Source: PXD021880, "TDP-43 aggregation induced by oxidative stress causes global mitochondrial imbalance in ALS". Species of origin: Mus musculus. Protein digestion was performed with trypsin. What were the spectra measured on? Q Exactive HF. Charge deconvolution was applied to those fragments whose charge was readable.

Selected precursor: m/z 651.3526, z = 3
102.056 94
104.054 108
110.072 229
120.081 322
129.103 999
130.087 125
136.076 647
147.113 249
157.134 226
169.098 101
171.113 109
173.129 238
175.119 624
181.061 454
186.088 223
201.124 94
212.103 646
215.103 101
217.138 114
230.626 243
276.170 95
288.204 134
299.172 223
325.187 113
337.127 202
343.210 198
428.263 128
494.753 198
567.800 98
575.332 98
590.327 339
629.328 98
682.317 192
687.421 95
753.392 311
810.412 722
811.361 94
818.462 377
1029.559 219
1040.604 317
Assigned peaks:
y1 +K	147.11
y5	590.33
y6 +Y	753.39
y7 +G	810.41
y10++ +PNI	567.80
b2 +FK	276.17
b6	687.42
b7 +M	818.46
b9 +PN	1029.56
y1-H2O	129.10
y1-NH3	130.09
y3-H2O	428.26
GQI internal	299.17
PNI internal	325.19
immonium M	104.05
immonium F	120.08
immonium Y	136.08
Candidate: FKGQILMPNIGYGSNK[Carbamidomethyl]K, favoured, 70%; something else, outside chance, 30%
Observed mass: 1951.036 Da